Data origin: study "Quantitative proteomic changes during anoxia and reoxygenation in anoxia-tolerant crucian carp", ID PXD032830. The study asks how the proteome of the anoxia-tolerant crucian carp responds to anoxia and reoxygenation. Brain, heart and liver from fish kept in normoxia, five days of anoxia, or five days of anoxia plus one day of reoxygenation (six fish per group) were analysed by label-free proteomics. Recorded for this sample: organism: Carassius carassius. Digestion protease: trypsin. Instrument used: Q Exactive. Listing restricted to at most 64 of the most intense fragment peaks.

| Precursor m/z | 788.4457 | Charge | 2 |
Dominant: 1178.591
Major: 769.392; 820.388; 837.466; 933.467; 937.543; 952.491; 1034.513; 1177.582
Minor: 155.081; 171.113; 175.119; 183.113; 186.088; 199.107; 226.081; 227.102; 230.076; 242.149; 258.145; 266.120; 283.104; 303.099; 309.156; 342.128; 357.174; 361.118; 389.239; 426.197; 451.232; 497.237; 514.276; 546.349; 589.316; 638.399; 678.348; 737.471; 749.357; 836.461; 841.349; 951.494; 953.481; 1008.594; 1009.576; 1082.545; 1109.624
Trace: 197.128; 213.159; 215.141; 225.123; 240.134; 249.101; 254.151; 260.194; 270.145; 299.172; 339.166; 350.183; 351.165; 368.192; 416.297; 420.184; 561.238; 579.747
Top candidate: LQGPATAAEVHQILK (fairly high, 90%)
PTMs: none | Share of listed intensity explained: 13% | Order not shown by the fragments: L1-Q2, P4-A5, A8-E9, H11-I13, L14-K15
Explained peaks: 225.123 -> b2-NH3, 242.149 -> b2, 260.194 -> y2, 299.172 -> b3, 638.399 -> y5, 737.471 -> y6, 937.543 -> y8, 1008.594 -> y9, 1109.624 -> y10